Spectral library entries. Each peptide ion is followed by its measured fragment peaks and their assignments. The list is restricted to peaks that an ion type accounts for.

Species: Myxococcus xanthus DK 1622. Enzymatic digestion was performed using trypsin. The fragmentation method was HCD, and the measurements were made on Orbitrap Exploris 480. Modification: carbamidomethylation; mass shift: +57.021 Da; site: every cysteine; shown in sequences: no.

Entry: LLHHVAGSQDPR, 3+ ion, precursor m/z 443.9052
251.151 4 b4 2+
255.146 4 y2-NH3
272.172 100 y2
300.686 2 b5 2+
336.205 4 b6 2+
364.236 5 b3
388.210 3 int(LHH)
473.301 4 a4
501.294 8 b4
515.261 2 y4
529.775 4 b10 2+
552.277 6 y10 2+
600.362 3 b5
608.821 3 y11 2+
671.403 3 b6
728.422 2 b7
730.343 6 y7
829.412 3 y8
966.477 2 y9
Probability: 0.99

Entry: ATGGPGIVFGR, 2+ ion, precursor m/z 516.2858
268.168 5 int(PGI)
269.127 12 b4-H2O
287.135 10 b4
325.190 4 int(GPGI)
373.222 82 y7 2+
379.209 29 y3
401.732 10 y8 2+
423.204 4 b6-H2O
471.765 5 y10-H2O 2+
478.279 73 y4
480.772 5 y10 2+
591.365 16 y5
648.384 36 y6
745.437 60 y7
802.457 19 y8
859.480 100 y9
960.527 4 y10
Probability: 0.99